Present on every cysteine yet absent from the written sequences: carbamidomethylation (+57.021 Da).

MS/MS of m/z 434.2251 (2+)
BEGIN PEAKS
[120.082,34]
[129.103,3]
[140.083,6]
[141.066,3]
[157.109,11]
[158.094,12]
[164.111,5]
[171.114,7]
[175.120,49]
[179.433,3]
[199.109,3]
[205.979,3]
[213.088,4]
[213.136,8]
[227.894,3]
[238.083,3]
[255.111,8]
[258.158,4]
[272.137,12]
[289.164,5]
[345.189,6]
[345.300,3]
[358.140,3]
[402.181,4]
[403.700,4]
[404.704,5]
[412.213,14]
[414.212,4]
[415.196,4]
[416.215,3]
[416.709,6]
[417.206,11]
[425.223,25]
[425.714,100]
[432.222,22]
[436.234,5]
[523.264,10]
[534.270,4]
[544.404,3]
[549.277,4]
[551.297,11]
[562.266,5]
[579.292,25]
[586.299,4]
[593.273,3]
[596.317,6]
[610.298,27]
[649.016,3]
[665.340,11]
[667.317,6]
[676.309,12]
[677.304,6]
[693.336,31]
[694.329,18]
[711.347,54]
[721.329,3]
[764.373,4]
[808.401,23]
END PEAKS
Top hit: RTSSFNR
P(correct): 0.99
Formula: C35H58N14O12
Calculated mass: 866.4359 Da
Error: -0.2 ppm
Intensity explained: 71%
Protein match: Uncharacterized protein LOC113505099 (LOC113505099, A0A7E5WSZ9)
Location: 53-59
Species: Trichoplusia ni
Observed mass: 866.436 Da
Order not fixed by the main ion series: none
Explained peaks:
m/z 175.120: y1
m/z 289.164: y2
m/z 436.234: y3
m/z 523.264: y4
m/z 610.298: y5
m/z 711.347: y6
m/z 258.158: b2
m/z 345.189: b3
m/z 432.222: b4
m/z 579.292: b5
m/z 693.336: b6
m/z 157.109: y1-H2O
m/z 158.094: y1-NH3
m/z 272.137: y2-NH3
m/z 593.273: y5-NH3
m/z 414.212: b4-H2O
m/z 415.196: b4-NH3
m/z 562.266: b5-NH3
m/z 676.309: b6-NH3
m/z 551.297: a5
m/z 665.340: a6
m/z 425.223: precursor-H2O^2+
m/z 425.714: precursor-NH3^2+
m/z 120.082: immonium F

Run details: The sample derives from Trichoplusia ni. The sample: strain: High Five cells; material: purified recombinant human UBR4/KCMF1/CALM1 complex with copurified insect proteins; extract: HisTrap affinity and size-exclusion purification. Protein digestion was performed with trypsin. Instrument: Orbitrap Exploris 480; fragmentation: HCD.